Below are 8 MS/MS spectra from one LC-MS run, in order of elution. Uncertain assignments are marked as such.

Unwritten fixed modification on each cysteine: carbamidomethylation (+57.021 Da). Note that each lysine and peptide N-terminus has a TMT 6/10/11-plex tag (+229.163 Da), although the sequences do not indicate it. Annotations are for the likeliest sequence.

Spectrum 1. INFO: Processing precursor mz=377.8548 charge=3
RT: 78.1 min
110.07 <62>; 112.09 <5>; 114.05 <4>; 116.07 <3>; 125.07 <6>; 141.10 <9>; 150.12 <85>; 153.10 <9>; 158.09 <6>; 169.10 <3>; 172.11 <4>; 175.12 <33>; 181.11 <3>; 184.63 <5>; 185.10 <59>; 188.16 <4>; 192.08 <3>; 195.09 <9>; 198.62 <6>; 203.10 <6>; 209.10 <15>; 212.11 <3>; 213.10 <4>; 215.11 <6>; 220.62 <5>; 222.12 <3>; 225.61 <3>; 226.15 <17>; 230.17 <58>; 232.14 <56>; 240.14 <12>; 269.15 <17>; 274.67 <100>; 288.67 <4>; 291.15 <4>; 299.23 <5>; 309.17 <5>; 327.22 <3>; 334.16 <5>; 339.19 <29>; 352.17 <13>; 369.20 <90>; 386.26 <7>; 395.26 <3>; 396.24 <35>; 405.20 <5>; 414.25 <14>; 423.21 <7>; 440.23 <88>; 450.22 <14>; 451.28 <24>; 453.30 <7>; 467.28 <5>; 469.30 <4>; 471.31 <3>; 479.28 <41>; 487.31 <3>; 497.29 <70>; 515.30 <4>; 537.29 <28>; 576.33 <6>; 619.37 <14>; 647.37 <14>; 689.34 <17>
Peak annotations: nothing assigned
ID: no reliable match
Precursor neutral mass: 1130.543 Da

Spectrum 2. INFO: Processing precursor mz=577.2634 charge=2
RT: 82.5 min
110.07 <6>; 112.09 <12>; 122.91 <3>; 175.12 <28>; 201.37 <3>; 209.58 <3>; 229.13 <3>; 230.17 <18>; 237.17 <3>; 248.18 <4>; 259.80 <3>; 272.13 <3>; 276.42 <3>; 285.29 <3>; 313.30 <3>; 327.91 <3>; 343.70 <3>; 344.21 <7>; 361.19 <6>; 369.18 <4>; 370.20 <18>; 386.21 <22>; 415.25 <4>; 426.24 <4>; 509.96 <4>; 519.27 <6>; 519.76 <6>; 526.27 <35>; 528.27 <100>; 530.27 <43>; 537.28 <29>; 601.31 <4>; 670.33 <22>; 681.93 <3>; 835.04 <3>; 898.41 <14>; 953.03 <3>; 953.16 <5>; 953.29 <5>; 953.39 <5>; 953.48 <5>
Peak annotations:
  175.12 y1
  386.21 y3
  344.21 b1
  415.25 b2
  530.27 b3
  601.31 b4
  272.13 y2-NH3
  369.18 y3-NH3
  526.27 y5-H3PO4
  670.33 b5-H3PO4
  528.27 prec-H3PO4(2+)
  112.09 Imm-R-NH3
  230.17 tag ion
ID: NADAS(+79.97)PNR (strong, 90%)
Precursor mass error: -0.4 ppm
Intensity explained: 66%
Protein match: Uncharacterized protein (CHLRE_05g236700v5, A0A2K3DSU5)
Residues: 19-26
Species: Chlamydomonas reinhardtii
Precursor neutral mass: 1152.512 Da
Residues the ladder does not order: P6-N7

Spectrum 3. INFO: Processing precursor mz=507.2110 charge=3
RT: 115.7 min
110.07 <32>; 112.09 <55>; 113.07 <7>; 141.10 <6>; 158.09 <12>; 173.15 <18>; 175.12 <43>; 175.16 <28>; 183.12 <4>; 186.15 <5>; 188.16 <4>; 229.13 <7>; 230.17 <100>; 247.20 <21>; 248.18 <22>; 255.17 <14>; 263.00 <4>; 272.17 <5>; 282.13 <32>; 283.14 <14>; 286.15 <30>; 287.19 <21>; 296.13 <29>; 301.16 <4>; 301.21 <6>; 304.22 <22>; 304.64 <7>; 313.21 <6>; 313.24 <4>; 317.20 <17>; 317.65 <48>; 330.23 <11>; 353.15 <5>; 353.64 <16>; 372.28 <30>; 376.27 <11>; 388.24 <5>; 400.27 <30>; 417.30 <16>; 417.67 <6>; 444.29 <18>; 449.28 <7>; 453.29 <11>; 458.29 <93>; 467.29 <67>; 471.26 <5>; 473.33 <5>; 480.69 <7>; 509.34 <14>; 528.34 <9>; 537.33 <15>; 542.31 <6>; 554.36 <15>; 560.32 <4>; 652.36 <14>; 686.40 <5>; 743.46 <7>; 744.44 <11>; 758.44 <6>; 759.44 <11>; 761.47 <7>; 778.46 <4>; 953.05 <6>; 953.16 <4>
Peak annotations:
  175.12 y1
  287.19 b1
  400.27 b2
  537.33 b3
  652.36 b4
  158.09 y1-NH3
  372.28 a2
  509.34 a3
  110.07 Imm-H
  112.09 Imm-R-NH3
  230.17 tag ion
ID: GLHDT(+79.97)GGSGSS(+79.97)R (very weak, 5%); else GLHDT(+79.97)GGS(+79.97)GSSR (very weak, 5%); else GLHDTGGSGS(+79.97)S(+79.97)R (very weak, 5%); else GLHDTGGS(+79.97)GSS(+79.97)R (very weak, 5%)
The site of the modification is ambiguous.
Precursor neutral mass: 1518.611 Da

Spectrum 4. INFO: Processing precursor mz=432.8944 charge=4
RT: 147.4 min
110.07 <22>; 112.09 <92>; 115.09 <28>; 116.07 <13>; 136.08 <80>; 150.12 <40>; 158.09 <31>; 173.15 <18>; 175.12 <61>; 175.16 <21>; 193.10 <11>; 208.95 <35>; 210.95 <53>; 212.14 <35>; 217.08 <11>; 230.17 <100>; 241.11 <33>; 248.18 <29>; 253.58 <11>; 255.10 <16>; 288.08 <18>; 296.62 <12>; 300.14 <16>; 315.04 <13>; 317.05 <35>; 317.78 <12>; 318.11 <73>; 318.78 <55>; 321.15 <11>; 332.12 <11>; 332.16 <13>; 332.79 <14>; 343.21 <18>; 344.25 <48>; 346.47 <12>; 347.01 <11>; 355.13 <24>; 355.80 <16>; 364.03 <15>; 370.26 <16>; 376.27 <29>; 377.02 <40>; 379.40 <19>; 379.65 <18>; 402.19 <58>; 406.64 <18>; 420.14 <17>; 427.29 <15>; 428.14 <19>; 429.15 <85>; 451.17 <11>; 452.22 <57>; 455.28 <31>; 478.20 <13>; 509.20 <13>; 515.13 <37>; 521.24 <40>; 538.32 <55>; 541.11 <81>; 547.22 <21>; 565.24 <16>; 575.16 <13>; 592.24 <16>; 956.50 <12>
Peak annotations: nothing assigned
ID: not identified
Precursor neutral mass: 1727.548 Da

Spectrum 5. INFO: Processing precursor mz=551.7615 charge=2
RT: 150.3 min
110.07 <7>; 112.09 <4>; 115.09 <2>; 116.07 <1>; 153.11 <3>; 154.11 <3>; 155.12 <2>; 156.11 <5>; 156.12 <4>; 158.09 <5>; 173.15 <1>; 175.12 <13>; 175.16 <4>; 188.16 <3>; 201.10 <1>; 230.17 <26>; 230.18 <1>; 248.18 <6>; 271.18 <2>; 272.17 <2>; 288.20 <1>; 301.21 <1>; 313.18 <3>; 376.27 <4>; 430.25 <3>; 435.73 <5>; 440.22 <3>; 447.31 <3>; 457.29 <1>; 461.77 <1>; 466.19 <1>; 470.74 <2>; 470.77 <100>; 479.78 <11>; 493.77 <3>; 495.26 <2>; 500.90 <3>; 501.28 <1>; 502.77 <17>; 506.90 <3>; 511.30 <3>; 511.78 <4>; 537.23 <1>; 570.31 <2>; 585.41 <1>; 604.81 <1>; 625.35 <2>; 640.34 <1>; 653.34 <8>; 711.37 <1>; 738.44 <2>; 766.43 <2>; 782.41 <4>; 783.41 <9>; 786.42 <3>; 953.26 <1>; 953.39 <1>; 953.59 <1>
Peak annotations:
  175.12 y1
  288.20 y2
  301.21 b1
  430.25 b2
  501.28 b3
  158.09 y1-NH3
  271.18 y2-NH3
  570.31 b4-H3PO4
  502.77 prec-H3PO4(2+)
  112.09 Imm-R-NH3
  230.17 tag ion
ID: AEAS(+79.97)M(+15.99)LR (strong, 90%)
Precursor mass error: -0.7 ppm
Intensity explained: 24%
Protein match: Cilia- and flagella-associated protein 53 (CFAP53, A8IRJ7)
Residues: 221-227
Species: Chlamydomonas reinhardtii
Precursor neutral mass: 1101.508 Da
Residues the ladder does not order: S4-M5

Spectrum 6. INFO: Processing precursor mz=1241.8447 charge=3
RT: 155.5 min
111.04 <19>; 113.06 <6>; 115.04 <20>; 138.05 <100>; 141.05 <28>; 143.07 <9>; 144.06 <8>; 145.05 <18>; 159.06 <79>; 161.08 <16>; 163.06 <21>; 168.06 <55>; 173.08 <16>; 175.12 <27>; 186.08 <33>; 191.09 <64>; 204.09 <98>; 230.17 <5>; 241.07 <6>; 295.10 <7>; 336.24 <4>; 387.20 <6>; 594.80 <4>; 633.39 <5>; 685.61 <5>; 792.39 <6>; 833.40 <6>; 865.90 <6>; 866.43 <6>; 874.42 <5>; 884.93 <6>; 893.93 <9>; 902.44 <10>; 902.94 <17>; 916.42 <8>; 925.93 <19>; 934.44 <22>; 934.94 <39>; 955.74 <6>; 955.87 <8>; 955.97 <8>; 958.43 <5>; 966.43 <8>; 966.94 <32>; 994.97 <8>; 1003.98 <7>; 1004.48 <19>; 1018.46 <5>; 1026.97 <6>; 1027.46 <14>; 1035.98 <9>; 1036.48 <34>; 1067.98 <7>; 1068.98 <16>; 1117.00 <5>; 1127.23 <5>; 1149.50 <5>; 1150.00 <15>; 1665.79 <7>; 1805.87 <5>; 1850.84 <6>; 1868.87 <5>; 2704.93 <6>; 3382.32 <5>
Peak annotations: nothing assigned
ID: no peptide assigned
Precursor neutral mass: 3722.512 Da

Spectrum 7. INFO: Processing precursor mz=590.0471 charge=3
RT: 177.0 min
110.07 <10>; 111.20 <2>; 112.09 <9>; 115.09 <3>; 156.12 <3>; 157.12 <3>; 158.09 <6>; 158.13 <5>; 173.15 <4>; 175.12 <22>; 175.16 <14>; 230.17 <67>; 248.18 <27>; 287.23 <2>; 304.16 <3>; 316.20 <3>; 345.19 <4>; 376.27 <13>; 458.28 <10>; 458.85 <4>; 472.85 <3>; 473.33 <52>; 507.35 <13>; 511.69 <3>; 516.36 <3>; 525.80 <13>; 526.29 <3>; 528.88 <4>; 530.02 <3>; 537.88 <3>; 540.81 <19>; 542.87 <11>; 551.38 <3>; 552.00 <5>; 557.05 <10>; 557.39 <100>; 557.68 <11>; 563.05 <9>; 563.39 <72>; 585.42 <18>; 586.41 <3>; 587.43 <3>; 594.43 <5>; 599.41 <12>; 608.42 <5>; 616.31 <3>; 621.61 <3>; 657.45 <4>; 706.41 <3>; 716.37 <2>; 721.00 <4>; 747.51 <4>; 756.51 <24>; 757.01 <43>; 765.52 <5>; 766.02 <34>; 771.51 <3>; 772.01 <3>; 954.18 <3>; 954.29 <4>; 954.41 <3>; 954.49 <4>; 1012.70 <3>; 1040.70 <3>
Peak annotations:
  376.27 y1
  473.33 y2
  586.41 y3
  657.45 y4
  587.43 b1
  472.85 b2(2+)
  507.35 b3-H3PO4(2+)
  542.87 b4-H3PO4(2+)
  599.41 b5-H3PO4(2+)
  557.39 prec-H3PO4(3+)
  230.17 tag ion
ID: KKS(+79.97)AIPK (strong, 95%)
Precursor mass error: -0.0 ppm
Intensity explained: 37%
Protein match: AAA+ ATPase domain-containing protein (CHLRE_16g685450v5, A0A2K3CUR8)
Residues: 79-85
Species: Chlamydomonas reinhardtii
Precursor neutral mass: 1767.119 Da
Residues the ladder does not order: none

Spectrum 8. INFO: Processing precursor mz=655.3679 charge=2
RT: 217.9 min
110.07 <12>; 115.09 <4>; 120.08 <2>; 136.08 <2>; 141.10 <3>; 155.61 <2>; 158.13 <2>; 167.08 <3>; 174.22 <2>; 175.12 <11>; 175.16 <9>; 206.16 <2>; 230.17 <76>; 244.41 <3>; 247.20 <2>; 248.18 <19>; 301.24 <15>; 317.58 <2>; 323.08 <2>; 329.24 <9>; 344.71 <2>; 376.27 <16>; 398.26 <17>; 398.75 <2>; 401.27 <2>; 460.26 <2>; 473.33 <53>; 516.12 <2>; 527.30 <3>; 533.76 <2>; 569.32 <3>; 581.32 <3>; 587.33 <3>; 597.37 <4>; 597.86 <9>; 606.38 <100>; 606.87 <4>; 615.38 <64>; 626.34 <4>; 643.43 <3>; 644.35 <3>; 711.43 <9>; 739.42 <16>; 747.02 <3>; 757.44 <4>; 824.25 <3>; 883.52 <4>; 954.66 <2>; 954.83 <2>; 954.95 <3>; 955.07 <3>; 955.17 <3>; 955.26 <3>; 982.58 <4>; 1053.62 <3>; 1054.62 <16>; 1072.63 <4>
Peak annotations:
  376.27 y1
  473.33 y2
  643.43 y4
  329.24 b1
  883.52 y7-H3PO4
  398.26 b2-H3PO4
  569.32 b4-H3PO4
  626.34 b5-H3PO4
  739.42 b6-H3PO4
  301.24 a1
  606.38 prec-H3PO4(2+)
  230.17 tag ion
ID: VS(+79.97)GNGLPK (strong, 95%)
Precursor mass error: +0.3 ppm
Intensity explained: 56%
Protein match: Guanylate cyclase domain-containing protein (CHLRE_14g624450v5, A0A2K3CYA8)
Residues: 1433-1440
Species: Chlamydomonas reinhardtii
Precursor neutral mass: 1308.721 Da
Residues the ladder does not order: S2-N4, G5-L6

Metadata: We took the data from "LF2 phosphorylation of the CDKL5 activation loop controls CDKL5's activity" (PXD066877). The analysed material came from Chlamydomonas reinhardtii. The study asks how the kinase CDKL5 (LF5) is activated by LF2 and how its loss changes cilia in Chlamydomonas. Purified flagella from wild type and lf5 mutant cells, along with CDKL5 mutant and rescued strains, were compared by TMT-labelled proteomics and phosphoproteomics. Each run holds a TMT mix of several strains. Conditions of this sample: method: TMT 6-plex, Q Exactive Plus. Peptides were produced with trypsin as the protease. The method of fragmentation was HCD.